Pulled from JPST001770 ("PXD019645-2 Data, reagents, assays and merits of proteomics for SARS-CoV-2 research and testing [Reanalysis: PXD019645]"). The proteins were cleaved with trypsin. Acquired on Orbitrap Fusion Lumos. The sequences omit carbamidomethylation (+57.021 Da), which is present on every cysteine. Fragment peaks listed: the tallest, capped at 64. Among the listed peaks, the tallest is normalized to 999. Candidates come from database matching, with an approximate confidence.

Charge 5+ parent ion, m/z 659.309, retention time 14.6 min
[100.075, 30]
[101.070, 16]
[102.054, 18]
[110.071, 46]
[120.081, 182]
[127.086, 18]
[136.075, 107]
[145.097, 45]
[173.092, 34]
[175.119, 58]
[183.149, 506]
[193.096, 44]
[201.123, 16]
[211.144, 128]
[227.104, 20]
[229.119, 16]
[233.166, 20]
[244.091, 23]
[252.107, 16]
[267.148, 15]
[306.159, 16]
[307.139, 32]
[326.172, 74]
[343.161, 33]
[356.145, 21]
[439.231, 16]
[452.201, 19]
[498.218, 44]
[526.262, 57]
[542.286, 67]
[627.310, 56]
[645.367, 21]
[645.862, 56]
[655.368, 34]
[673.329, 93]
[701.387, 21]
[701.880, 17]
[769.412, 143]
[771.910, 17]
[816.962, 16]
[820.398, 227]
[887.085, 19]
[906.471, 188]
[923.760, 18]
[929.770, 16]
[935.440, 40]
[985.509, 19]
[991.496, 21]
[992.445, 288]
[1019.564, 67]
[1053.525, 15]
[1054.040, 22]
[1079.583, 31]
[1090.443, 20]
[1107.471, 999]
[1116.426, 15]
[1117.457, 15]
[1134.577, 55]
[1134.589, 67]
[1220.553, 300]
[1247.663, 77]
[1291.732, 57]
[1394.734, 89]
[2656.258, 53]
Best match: ATGGGYESDDAYHNAELFFLDIHNIHVMR
Conf.: 90%
Also possible: nothing close
Modified residues: none | Theoretical neutral mass: 3291.5044 Da | Backbone bonds with an ion: 11 of 28
Fragment annotation:
y7: 906.47
imm. F: 120.08
y6: 769.41
imm. Y: 136.08
y11: 1394.73
y10: 1247.66
y4: 542.29
y9: 1134.59
y8: 1019.56
y1: 175.12
imm. H: 110.07
a2: 145.10
b2: 173.09
y5: 655.37
imm. E: 102.05
y2: 306.16